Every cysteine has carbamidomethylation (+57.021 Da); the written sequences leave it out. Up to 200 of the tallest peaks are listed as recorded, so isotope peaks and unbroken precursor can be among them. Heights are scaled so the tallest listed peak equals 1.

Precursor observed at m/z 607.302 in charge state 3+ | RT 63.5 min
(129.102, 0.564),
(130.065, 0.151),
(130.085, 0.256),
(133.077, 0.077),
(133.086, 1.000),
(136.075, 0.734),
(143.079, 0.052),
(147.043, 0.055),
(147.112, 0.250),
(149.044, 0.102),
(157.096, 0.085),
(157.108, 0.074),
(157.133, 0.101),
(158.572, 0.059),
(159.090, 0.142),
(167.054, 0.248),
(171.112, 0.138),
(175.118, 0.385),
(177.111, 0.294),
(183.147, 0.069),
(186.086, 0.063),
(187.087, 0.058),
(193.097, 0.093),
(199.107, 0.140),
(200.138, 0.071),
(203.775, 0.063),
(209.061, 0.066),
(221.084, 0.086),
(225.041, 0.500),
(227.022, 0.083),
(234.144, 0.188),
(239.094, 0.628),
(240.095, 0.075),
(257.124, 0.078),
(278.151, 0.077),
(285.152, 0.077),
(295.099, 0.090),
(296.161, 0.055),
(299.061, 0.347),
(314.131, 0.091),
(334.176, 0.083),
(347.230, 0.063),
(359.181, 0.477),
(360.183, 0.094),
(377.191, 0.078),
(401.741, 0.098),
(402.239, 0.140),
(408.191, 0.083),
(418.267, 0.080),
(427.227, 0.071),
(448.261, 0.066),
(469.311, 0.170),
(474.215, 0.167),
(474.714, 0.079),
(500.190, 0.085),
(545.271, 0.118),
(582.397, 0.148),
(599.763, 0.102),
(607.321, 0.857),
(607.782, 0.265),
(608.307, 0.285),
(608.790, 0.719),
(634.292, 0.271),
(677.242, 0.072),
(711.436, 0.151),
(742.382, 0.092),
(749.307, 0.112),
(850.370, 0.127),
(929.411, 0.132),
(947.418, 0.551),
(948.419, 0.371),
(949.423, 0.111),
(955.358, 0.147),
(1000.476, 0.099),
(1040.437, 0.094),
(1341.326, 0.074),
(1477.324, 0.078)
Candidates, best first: {"VGQAAIGYIPTDQEW[Oxidation]R": "90%"}
Mods: oxidation on W15; Molecular formula: C81H122N22O26; Calculated mass: 1818.8901 Da; Backbone bonds with an ion: 8 of 15; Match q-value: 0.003; Neutral mass: 1818.884 Da; Residues whose order the peaks leave open: V1-G2, I6-I9, T11-D12, Q13-E14
Matched peaks: 175.12 is y1+, 377.19 is y2+, 634.29 is y4+, 850.37 is y6+, 947.42 is y7+, 474.22 is y7++, 157.10 is b2+, 285.15 is b3+, 427.23 is b5+, 157.11 is y1-H2O+, 359.18 is y2-H2O+, 929.41 is y7-H2O+, 742.38 is b8-H2O+, 129.10 is a2+, 257.12 is internal-GQA, 314.13 is internal-PTD, 334.18 is internal-IGY, 136.08 is Y immonium, 159.09 is W immonium, 360.18 is y2-H2O+ iso1, 474.71 is y7++ iso1, 948.42 is y7+ iso1, 949.42 is y7+ iso2

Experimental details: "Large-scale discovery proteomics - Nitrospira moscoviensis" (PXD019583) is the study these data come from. Source species: Nitrospira moscoviensis. The sample: run type: fraction series; strain: M-1; genome: NZ_CP011801.1; material: cells; medium: NOB mineral salts medium with nitrite; setting: membrane bioreactor, steady state; extract: soluble protein fraction, high pH reversed-phase fractionated; fraction: high pH fraction 4. Protease used: trypsin. The mass spectrometer used for acquisition was Q Exactive.